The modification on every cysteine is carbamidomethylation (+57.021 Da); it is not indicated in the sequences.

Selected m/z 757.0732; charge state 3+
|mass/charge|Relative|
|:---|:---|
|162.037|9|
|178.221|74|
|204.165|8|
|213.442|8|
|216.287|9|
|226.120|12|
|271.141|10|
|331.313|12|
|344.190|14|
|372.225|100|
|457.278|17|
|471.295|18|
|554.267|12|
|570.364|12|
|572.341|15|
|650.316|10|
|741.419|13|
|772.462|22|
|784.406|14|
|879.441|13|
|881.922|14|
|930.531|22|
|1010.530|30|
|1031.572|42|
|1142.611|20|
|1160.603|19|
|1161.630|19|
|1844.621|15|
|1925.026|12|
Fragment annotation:
ion	m/z
PQ internal	226.120
b2	344.190
y3	372.225
b3	457.278
y4	471.295
b4	570.364
y5	572.341
b6	741.419
y7	772.462
y16-H2O^2	784.406
y9	930.531
b9	1010.530
y10	1031.572
y11-H2O	1142.611
y11	1160.603
Proposed sequence: TK(+114.04)LLNGPGDVETGTSITVPQK (confidence 0.99)
Theoretical neutral mass: 2268.1961 Da
Error: +0.7 ppm
Source protein: Putative divalent cation/proton antiporter TMEM165 (TMEM165, Q9HC07)
Precursor neutral mass: 2268.198 Da
Order not fixed by the main ion series: T1-K2, N5-G6, P7-D9, G13-T14, S15-I16, P19-K21

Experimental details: Source organism: Homo sapiens. Proteins were subjected to digestion with trypsin. Instrument and fragmentation method: Orbitrap Fusion Lumos, HCD.